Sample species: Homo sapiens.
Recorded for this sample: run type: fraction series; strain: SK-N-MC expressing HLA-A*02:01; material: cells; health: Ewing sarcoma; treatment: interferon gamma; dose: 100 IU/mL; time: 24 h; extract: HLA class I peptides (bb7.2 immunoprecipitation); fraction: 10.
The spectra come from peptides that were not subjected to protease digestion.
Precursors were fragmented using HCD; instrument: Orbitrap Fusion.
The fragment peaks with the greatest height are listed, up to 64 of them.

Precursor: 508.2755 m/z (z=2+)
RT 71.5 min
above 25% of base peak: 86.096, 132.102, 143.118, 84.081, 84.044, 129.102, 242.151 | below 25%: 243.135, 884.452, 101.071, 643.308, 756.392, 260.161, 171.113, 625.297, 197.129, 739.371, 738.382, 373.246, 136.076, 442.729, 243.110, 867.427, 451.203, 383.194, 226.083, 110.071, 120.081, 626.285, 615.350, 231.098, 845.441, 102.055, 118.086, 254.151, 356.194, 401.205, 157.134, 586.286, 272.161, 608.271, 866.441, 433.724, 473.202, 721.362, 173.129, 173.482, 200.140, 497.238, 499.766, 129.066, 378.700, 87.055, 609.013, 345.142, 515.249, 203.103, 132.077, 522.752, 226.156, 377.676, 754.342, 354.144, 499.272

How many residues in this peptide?
Number of residues: 9.

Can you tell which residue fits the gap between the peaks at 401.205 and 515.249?
The two peaks differ by 114.044; this matches asparagine (N), residue mass 114.043.

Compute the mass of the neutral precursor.
1014.536 Da, which is the difference m/z − 1.00728 multiplied by 2.

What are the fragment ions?
132.102 -> y1 +L, 260.161 -> y2 +Q, 373.246 -> y3 +L, 615.350 -> y5 +NQ, 845.441 -> y7 +TE, 171.113 -> b2 +GL, 272.161 -> b3 +T, 401.205 -> b4 +E, 515.249 -> b5 +N, 643.308 -> b6 +Q, 756.392 -> b7 +L, 884.452 -> b8 +Q, 242.151 -> y2-H2O, 243.135 -> y2-NH3, 254.151 -> b3-H2O, 383.194 -> b4-H2O, 497.238 -> b5-H2O, 625.297 -> b6-H2O, 626.285 -> b6-NH3, 738.382 -> b7-H2O, 739.371 -> b7-NH3, 866.441 -> b8-H2O, 867.427 -> b8-NH3, 143.118 -> a2, 499.272 -> p-H2O²⁺, 499.766 -> p-NH3²⁺, 203.103 -> int TE-CO, 231.098 -> int TE, 243.110 -> int NQ, 345.142 -> int TEN, 356.194 -> int NQL, 473.202 -> int TENQ, 84.044 -> imm E-H2O, 86.096 -> imm L/I, 87.055 -> imm N, 101.071 -> imm Q, 102.055 -> imm E

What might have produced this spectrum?
GLTENQLQL (near certain)